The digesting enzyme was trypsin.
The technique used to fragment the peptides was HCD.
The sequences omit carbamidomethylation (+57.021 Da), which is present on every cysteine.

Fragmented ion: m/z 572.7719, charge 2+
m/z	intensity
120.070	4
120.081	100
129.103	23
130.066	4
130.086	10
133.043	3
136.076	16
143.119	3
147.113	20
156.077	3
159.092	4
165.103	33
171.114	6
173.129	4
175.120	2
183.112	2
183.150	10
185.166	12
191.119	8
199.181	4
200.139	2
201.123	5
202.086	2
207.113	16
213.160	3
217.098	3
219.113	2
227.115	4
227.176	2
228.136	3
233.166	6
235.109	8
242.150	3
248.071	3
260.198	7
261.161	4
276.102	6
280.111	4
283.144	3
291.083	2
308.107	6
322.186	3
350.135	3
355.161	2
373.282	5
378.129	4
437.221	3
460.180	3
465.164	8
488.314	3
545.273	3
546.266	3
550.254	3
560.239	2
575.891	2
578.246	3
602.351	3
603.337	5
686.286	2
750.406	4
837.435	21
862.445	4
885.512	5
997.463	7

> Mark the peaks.
y1 +K 147.113, y2 +L 260.198, y3 +L 373.282, y4 +D 488.314, y5 +D 603.337, y6 +F 750.406, y7 +S 837.435, y8 +C 997.463, b2 +FC 308.107, y1-H2O 129.103, y1-NH3 130.086, a2 280.111, internal LL-CO 199.181, internal SF-CO 207.113, internal SF-H2O 217.098, internal LL 227.176, internal SF 235.109, internal CS 248.071, internal SFD 350.135, internal FDD 378.129, internal SFDD 465.164, F immonium 120.081, C(cam) immonium 133.043

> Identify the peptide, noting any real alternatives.
FCSFDDLLK
P(correct): 0.99
Close rivals: n/a

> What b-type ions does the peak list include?
b2.

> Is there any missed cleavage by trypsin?
Missed sites: 0.